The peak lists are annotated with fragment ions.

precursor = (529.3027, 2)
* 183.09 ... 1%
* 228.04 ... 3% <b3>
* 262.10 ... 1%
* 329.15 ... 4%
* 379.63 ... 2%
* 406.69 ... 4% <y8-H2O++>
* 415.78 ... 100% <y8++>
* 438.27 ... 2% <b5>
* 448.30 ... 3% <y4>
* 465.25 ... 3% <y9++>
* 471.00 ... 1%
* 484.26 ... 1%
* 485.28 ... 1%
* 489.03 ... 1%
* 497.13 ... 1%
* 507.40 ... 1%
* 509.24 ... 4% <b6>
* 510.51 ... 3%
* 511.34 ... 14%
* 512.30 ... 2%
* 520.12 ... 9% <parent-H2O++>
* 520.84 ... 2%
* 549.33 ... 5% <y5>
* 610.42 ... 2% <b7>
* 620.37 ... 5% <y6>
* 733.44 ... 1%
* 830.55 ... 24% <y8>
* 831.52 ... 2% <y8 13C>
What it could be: {"AGVPLATSVSR": "very strong"}
PTMs: none; Backbone bonds with an ion: 5 of 10; Protein's organism: Haloferax volcanii; Neutral mass: 1056.591 Da

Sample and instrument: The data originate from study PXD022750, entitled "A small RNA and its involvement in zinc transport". The biological source of the sample is Haloferax volcanii. Cells lysed by sonication; cytosolic and membrane fractions separated by ultracentrifugation; 20 µg protein by 1D SDS-PAGE, 10 gel slices, in-gel trypsin digestion; C18 nano-LC (EASY-nLC II), 86 min gradient, LTQ Orbitrap Velos Pro, label-free. Sample conditions: strain: H66; genotype: wild type; material: cells; extract: cytosolic fraction; medium: Hv-Ca medium with uracil; time: exponential phase (OD650 0.6-0.74). Protein digestion was performed with trypsin. Run on LTQ Orbitrap Velos, fragmented with CID. Fragments were measured at unit resolution, so match them within 0.5 m/z.